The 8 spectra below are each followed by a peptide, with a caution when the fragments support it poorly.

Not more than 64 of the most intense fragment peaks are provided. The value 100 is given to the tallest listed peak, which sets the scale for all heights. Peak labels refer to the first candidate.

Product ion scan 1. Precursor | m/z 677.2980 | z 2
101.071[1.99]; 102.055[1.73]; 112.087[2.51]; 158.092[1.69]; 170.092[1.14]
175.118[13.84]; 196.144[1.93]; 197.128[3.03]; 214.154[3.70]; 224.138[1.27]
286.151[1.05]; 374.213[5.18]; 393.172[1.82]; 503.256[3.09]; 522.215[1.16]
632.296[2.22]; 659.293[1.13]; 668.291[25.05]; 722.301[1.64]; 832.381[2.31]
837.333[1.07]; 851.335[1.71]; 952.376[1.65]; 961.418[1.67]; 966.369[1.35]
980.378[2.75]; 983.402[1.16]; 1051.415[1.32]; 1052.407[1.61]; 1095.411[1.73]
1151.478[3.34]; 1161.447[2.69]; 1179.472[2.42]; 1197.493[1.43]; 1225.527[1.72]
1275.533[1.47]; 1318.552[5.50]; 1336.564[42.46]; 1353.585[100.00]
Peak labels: 101.07 -> a1, 102.06 -> imm E, 112.09 -> imm R-NH3, 158.09 -> y1-NH3, 175.12 -> y1, 214.15 -> a2, 224.14 -> b2-H2O, 286.15 -> y2-NH3, 374.21 -> y3, 393.17 -> b3, 503.26 -> y4, 522.22 -> b4, 632.30 -> y5, 668.29 -> parent-H2O²⁺, 722.30 -> b6, 832.38 -> y7, 851.34 -> b7, 961.42 -> y8, 980.38 -> b8, 1051.42 -> b9, 1095.41 -> y9-NH3, 1151.48 -> a10, 1179.47 -> b10, 1225.53 -> y10, 1353.59 -> parent
Proposed peptide: QLEEAEEEAQR with a sodium ion in place of a proton (+21.982 Da) (unlocalised)
Probability: 90%
Protein: Myosin-9 (Myh9, Q62812)
Protein positions: 1879-1889

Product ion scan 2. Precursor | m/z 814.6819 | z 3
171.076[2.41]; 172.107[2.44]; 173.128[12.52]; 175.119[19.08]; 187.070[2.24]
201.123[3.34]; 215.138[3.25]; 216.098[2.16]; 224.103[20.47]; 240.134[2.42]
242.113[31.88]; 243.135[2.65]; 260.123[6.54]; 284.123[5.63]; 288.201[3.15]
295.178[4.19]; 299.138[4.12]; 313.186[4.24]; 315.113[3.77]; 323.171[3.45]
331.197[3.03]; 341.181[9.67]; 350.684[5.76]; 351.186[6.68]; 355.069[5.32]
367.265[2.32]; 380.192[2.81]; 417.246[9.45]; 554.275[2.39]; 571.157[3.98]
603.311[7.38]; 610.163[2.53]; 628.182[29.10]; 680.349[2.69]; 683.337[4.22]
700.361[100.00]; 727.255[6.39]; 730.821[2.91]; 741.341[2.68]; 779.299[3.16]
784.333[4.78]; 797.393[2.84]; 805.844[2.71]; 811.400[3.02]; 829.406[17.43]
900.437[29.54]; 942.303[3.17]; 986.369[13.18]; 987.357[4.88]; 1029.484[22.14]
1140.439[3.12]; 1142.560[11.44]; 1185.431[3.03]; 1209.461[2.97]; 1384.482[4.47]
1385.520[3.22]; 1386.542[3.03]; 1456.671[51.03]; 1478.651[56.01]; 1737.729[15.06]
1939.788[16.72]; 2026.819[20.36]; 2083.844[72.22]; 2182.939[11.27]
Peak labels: 173.13 -> int TV-CO, 175.12 -> y1, 187.07 -> int GE, 201.12 -> int TV, 215.14 -> int LE-CO, 242.11 -> b3-H2O, 243.14 -> int LE, 260.12 -> b3, 284.12 -> int EPG, 315.11 -> int PGC(cam), 341.18 -> b4-H2O, 350.68 -> y6²⁺, 417.25 -> y3, 603.31 -> y5, 683.34 -> y6-NH3, 700.36 -> y6, 811.40 -> y7-H2O, 829.41 -> y7, 900.44 -> y8, 986.37 -> b11, 1029.48 -> y9, 1140.44 -> b13, 1142.56 -> y10, 1456.67 -> y13, 1737.73 -> y16, 1939.79 -> y18, 2026.82 -> y19, 2083.84 -> y20, 2182.94 -> y21
Proposed peptide: ASTVGSSDSGDPGC(cam)LEAEPGELER with a sodium ion in place of a proton (+21.982 Da); the site is not settled
Probability: 90%
Protein: Myosin phosphatase Rho-interacting protein (Mprip, Q9ERE6)
Protein positions: 563-586

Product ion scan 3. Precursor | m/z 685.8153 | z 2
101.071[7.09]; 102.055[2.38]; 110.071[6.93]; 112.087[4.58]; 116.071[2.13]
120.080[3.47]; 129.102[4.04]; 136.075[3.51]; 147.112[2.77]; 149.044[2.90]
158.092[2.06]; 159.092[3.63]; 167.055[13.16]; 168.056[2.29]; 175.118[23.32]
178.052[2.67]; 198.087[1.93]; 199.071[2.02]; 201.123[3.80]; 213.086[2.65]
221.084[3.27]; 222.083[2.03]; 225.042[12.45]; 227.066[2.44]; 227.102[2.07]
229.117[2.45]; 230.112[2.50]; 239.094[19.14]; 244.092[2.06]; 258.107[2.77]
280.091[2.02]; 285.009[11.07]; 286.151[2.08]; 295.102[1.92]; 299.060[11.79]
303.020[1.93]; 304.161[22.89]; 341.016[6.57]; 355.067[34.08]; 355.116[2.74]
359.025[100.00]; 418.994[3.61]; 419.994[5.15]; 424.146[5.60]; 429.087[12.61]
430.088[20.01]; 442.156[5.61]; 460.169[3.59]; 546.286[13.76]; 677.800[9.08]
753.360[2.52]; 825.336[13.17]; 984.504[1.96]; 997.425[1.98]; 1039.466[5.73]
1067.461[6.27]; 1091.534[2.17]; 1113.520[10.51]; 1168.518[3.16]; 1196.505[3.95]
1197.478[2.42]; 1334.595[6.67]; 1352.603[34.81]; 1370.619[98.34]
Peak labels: no ion series assigned
Proposed peptide: not identified

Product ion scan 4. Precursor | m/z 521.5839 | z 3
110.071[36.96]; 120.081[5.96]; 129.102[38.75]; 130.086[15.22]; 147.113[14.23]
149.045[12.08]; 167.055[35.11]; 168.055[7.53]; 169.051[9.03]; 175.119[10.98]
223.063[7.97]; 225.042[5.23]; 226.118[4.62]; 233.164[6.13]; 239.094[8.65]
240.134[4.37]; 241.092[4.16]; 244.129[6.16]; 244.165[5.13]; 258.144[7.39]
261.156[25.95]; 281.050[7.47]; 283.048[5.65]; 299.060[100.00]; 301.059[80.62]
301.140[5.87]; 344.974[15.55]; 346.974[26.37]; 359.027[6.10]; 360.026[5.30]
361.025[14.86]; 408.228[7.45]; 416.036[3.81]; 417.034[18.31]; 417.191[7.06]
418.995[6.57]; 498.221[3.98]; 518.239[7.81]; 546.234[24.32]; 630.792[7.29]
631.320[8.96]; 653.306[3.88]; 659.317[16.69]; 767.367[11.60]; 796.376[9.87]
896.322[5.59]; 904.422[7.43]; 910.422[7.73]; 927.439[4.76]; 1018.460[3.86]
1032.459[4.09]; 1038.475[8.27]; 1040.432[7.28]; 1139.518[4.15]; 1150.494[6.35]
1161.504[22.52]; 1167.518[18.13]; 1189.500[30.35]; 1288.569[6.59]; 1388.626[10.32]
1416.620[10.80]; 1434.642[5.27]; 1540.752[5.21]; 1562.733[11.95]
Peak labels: 110.07 -> imm H, 129.10 -> y1-H2O, 130.09 -> y1-NH3, 147.11 -> y1, 258.14 -> y2-NH3, 417.19 -> b3, 518.24 -> a4, 546.23 -> b4, 631.32 -> a5, 659.32 -> b5, 767.37 -> y6, 796.38 -> b6, 904.42 -> y7, 910.42 -> b7, 1038.48 -> b8, 1161.50 -> a9, 1189.50 -> b9, 1288.57 -> b10, 1388.63 -> y11-H2O, 1416.62 -> b11, 1562.73 -> parent
Proposed peptide: RMEELHNQEVQK plus a sodium ion in place of a proton (+21.982 Da), site not determined
Probability: 90%

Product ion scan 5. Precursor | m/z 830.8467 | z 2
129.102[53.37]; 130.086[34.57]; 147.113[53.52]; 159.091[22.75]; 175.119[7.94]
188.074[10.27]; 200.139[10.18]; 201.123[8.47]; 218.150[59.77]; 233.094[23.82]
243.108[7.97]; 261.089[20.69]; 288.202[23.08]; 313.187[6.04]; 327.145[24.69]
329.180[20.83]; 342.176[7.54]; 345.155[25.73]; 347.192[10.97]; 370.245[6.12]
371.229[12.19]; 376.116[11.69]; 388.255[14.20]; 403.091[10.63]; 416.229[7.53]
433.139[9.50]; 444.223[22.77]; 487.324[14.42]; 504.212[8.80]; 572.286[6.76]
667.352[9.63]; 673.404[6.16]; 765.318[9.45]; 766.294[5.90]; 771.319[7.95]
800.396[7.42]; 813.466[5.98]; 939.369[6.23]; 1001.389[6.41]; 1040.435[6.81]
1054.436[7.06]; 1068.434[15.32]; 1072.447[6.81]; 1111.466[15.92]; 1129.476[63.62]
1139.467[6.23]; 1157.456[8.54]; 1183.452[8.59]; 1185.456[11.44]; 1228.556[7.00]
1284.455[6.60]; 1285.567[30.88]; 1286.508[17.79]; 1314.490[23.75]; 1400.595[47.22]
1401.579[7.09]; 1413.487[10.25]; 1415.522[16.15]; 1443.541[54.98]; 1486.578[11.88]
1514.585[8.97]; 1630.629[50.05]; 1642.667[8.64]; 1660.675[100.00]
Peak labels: 129.10 -> y1-H2O, 130.09 -> y1-NH3, 147.11 -> y1, 200.14 -> y2-H2O, 201.12 -> y2-NH3, 218.15 -> y2, 233.09 -> a2, 261.09 -> b2, 329.18 -> y3-H2O, 347.19 -> y3, 376.12 -> b3, 433.14 -> b4, 765.32 -> y14²⁺, 1054.44 -> y9-H2O, 1072.45 -> y9, 1111.47 -> y10-H2O, 1129.48 -> y10, 1157.46 -> a11, 1185.46 -> b11, 1228.56 -> y11, 1285.57 -> y12, 1314.49 -> b12, 1400.60 -> y13, 1443.54 -> b13, 1486.58 -> a14, 1514.59 -> b14, 1660.68 -> parent
Proposed peptide: MEDGVGC(cam)LETAEEAK plus a sodium ion in place of a proton (+21.982 Da), site not determined
Probability: 90%
Protein: Myosin-9 (Myh9, Q62812)
Protein positions: 1374-1388

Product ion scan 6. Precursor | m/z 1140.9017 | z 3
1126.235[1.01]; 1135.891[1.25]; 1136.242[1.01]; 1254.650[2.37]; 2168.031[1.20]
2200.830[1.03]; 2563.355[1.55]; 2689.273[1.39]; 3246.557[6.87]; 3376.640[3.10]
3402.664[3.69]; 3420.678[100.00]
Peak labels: 1254.65 -> y12, 2563.36 -> y26, 2689.27 -> b28, 3246.56 -> b33, 3420.68 -> parent
Proposed peptide: FGQAATMEGIGAIGGTPPAFNRPAPGAEFAPNKR with a sodium ion in place of a proton (+21.982 Da); the site is not settled
Probability: 40%

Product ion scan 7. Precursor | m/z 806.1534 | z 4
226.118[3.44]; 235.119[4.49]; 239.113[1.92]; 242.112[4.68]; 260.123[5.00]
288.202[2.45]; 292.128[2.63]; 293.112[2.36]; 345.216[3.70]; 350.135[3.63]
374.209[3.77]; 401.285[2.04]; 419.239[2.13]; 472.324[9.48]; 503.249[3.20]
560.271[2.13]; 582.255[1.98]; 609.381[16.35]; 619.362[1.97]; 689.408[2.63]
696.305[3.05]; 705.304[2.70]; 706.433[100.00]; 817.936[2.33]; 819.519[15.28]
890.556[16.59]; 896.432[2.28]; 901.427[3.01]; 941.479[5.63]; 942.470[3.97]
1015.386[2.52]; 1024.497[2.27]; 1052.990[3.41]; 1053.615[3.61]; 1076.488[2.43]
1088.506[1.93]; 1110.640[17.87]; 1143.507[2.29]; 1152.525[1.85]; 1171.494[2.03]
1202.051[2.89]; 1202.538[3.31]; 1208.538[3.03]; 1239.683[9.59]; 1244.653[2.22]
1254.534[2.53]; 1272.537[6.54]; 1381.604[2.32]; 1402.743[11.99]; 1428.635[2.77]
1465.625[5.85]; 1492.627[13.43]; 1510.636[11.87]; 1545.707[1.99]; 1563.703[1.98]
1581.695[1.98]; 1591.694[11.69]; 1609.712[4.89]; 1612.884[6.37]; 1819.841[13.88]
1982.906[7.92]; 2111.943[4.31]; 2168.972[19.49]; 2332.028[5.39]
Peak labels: 235.12 -> int PH, 239.11 -> int TH, 242.11 -> b3-H2O, 260.12 -> b3, 288.20 -> y2, 292.13 -> int GYA, 293.11 -> int YE, 350.14 -> int YEG, 374.21 -> int PIY, 401.29 -> y3, 419.24 -> int ALPH, 472.32 -> y4, 503.25 -> int PIYE, 560.27 -> int PIYEG, 609.38 -> y5, 689.41 -> y6-NH3, 705.30 -> b14²⁺, 706.43 -> y6, 819.52 -> y7, 890.56 -> y8, 901.43 -> b18-H2O²⁺, 1015.39 -> b10, 1053.62 -> y9, 1110.64 -> y10, 1171.49 -> b12, 1202.05 -> b23²⁺, 1208.54 -> b13-CH4SO, 1239.68 -> y11, 1254.53 -> b13-H2O, 1272.54 -> b13, 1402.74 -> y12, 1492.63 -> b15-H2O, 1510.64 -> b15, 1545.71 -> b16-CH4SO, 1591.69 -> b16-H2O, 1609.71 -> b16, 1612.88 -> y14, 1819.84 -> b18, 1982.91 -> b19, 2111.94 -> b20, 2168.97 -> b21, 2332.03 -> b22
Proposed peptide: TTGIVM(ox)DSGDGVTHTVPIYEGYALPHAILR plus a sodium ion in place of a proton (+21.982 Da), site not determined
Probability: 90%

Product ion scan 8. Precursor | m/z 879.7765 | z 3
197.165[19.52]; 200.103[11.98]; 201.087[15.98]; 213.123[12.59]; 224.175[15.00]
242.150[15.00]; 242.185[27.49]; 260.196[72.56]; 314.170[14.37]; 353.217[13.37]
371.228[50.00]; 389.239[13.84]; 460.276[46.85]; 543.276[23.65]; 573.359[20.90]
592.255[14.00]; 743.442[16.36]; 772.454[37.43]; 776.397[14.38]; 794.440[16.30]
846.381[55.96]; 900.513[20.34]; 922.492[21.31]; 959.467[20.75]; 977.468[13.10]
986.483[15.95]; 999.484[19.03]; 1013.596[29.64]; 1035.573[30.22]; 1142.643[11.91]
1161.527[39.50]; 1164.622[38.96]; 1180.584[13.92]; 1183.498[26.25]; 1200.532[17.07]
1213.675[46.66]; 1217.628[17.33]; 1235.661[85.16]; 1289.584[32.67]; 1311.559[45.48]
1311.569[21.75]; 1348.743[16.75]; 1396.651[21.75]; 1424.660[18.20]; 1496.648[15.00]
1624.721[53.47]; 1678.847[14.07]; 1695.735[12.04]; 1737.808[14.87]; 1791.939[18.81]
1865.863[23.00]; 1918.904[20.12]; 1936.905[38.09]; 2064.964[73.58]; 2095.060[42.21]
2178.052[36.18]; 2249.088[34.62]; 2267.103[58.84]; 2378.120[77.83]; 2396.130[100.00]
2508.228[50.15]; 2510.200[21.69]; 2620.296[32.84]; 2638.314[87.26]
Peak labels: 200.10 -> int QA, 201.09 -> int AE, 224.18 -> b2-H2O, 242.15 -> int QI, 242.19 -> b2, 260.20 -> y2, 314.17 -> int IAE, 353.22 -> b3-H2O, 371.23 -> b3, 389.24 -> y3, 460.28 -> y4, 543.28 -> b5, 573.36 -> y5, 592.26 -> b11²⁺, 772.45 -> y7, 846.38 -> b8, 900.51 -> y8, 959.47 -> b9, 1013.60 -> y9, 1142.64 -> y10, 1183.50 -> b11, 1213.68 -> y11, 1311.57 -> b12, 1396.65 -> a13, 1424.66 -> b13, 1624.72 -> b15, 1678.85 -> y15, 1737.81 -> b16, 1791.94 -> y16, 1865.86 -> b17, 1918.90 -> b18-H2O, 1936.91 -> b18, 2064.96 -> b19, 2095.06 -> y19, 2178.05 -> b20, 2249.09 -> b21, 2267.10 -> y21, 2378.12 -> b22, 2396.13 -> y22
Proposed peptide: KLEGDSTDLSDQIAELQAQIAELK with a sodium ion in place of a proton (+21.982 Da) (unlocalised)
Probability: 90%
Protein: Myosin-9 (Myh9, Q62812)
Protein positions: 1052-1075

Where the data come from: Species sampled: Rattus norvegicus. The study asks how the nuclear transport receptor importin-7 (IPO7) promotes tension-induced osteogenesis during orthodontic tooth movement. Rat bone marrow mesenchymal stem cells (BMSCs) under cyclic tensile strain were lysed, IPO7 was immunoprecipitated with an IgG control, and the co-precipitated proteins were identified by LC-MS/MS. Digestion enzyme: trypsin. Acquisition was done on Q Exactive. Fragment peaks have been charge-reduced to 1+ wherever their charge could be determined.